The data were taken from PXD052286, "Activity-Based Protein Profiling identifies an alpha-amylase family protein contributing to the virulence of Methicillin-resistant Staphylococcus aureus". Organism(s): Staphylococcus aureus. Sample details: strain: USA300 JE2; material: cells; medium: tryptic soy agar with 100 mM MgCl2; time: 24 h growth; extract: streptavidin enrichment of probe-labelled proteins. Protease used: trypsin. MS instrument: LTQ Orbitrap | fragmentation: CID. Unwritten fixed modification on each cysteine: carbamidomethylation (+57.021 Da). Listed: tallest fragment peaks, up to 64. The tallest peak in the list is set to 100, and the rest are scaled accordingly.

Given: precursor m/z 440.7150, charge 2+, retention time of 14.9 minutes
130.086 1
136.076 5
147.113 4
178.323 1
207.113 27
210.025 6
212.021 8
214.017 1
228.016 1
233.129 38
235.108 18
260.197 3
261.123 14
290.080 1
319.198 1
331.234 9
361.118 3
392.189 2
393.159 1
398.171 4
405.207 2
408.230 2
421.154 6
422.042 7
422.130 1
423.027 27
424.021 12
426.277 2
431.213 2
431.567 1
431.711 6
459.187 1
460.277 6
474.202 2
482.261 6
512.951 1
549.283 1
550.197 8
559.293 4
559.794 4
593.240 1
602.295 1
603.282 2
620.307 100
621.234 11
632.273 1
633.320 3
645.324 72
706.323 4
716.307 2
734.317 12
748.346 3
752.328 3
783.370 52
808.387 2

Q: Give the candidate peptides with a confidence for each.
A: PYCEALK (confident)

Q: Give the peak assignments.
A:
130.09 y1-NH3
136.08 Y immonium
147.11 y1
233.13 a2
260.20 y2
261.12 b2
290.08 internal CE
331.23 y3
361.12 internal CEA
392.19 y6 2+
393.16 a3
421.15 b3
431.71 prec-H2O 2+
460.28 y4
474.20 internal CEAL
550.20 b4
593.24 a5
602.30 y5-H2O
603.28 y5-NH3
620.31 y5
621.23 b5
706.32 a6
716.31 b6-H2O
734.32 b6
783.37 y6